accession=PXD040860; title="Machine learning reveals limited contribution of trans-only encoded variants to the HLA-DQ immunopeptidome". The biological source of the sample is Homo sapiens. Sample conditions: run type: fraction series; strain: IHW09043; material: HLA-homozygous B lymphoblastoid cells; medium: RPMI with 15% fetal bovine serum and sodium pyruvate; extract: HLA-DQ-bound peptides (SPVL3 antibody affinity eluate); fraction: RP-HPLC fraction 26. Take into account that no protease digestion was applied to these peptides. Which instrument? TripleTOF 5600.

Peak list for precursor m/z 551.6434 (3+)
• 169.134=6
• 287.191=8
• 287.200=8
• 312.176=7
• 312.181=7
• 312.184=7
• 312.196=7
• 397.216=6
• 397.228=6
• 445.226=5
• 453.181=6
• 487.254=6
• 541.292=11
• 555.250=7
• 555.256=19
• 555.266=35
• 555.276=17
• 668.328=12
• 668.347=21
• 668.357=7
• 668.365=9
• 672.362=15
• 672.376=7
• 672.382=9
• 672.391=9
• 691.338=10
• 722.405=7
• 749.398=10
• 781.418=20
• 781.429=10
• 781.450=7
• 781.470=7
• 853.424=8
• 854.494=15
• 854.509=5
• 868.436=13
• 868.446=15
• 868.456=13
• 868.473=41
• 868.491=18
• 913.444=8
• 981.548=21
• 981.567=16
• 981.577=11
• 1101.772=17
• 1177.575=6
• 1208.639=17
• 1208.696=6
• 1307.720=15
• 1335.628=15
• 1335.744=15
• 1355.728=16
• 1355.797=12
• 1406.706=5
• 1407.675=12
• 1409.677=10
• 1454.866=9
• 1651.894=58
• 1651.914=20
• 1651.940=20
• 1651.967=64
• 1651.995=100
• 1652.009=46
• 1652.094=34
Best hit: TPVFGGILSLINEHR
Assignment confidence: 0.90
Modifications: none
Formula: C75H121N21O21
Theoretical neutral mass: 1651.9046 Da
Precursor mass error: +2.3 ppm
Intensity explained: 15%
From protein: Tripeptidyl-peptidase 1 (TPP1, O14773)
Taxon: Homo sapiens
Neutral mass: 1651.908 Da
Annotation:
312.176 → y2
555.266 → y4
668.347 → y5
672.376 → b7
781.429 → y6
854.494 → b9-18
868.456 → y7
981.548 → y8
1208.696 → y11
1355.728 → y12